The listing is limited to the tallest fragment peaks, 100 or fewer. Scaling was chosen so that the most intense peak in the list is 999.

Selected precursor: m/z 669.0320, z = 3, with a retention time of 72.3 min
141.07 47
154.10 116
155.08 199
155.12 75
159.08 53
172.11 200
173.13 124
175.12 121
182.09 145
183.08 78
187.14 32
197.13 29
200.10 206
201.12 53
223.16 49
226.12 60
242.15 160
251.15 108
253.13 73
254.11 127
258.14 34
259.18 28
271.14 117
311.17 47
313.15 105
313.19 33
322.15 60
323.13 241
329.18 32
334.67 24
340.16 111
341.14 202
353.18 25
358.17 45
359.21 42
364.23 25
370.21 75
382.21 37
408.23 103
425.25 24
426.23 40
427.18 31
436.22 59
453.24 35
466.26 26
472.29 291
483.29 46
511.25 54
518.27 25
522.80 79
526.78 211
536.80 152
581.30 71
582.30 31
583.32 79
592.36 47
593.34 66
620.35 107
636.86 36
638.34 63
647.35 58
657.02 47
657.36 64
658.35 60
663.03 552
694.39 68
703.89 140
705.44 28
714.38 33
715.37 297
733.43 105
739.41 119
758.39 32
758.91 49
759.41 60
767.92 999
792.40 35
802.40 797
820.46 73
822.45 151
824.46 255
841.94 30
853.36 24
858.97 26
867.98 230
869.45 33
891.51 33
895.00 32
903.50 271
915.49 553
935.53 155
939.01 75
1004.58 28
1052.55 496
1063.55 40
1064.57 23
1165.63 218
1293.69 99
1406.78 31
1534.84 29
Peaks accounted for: y1+ = 175.12, y4+ = 472.29, y6+ = 658.35, y7+ = 715.37, y8+ = 802.40, y9+ = 915.49, y10+ = 1052.55, y10++ = 526.78, y11+ = 1165.63, y11++ = 583.32, y12+ = 1293.69, y12++ = 647.35, y13+ = 1406.78, y13++ = 703.89, y14++ = 739.41, y15+ = 1534.84, y15++ = 767.92, y16++ = 824.46, y17++ = 867.98, y18++ = 903.50, y19++ = 939.01, b2+ = 200.10, b3+ = 271.14, b4+ = 358.17, y12-H2O++ = 638.34, y15-H2O++ = 758.91, y15-NH3++ = 759.41, y17-H2O++ = 858.97, b2-H2O+ = 182.09, b2-NH3+ = 183.08, b3-H2O+ = 253.13, b3-NH3+ = 254.11, b4-H2O+ = 340.16, b4-NH3+ = 341.14, b5-H2O+ = 453.24, b6-NH3+ = 511.25, b7-H2O+ = 581.30, b8-H2O+ = 694.39, b9-H2O+ = 822.45, b10-H2O+ = 935.53, b11-H2O++ = 536.80, b12-H2O++ = 593.34, b13-H2O++ = 636.86, b16-H2O++ = 758.39, a2+ = 172.11, precursor-H2O+++ = 663.03, internal-AS-H2O = 141.07, internal-AS = 159.08, internal-SI-CO = 173.13, internal-SI = 201.12, internal-LH-CO = 223.16, internal-LQ = 242.15, internal-LH = 251.15, internal-SIG = 258.14, internal-ALQ = 313.19, internal-ASIG = 329.18, internal-LHL = 364.23, internal-GALQ = 370.21
Candidate: QAASIGALQLHLSGGEPTVR
Assignment confidence: 0.99
Mods: none | Calculated monoisotopic mass: 2004.0752 Da | Precursor error: -0.5 ppm | Backbone bonds with an ion: 16 of 19 | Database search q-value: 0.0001 | From protein: PqqA peptide cyclase (pqqE, A0A3G8M614) | Residues the ladder does not order: G15-E16, P17-V19

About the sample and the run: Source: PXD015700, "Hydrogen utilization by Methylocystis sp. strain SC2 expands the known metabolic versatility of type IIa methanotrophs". The sample was sourced from Methylocystis hydrogenophila. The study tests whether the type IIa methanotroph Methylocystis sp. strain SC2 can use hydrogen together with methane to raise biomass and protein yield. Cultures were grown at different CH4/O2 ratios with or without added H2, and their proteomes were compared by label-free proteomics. Sample conditions: strain: SC2; material: cells. The peptides result from digestion with trypsin. Instrument = Q Exactive.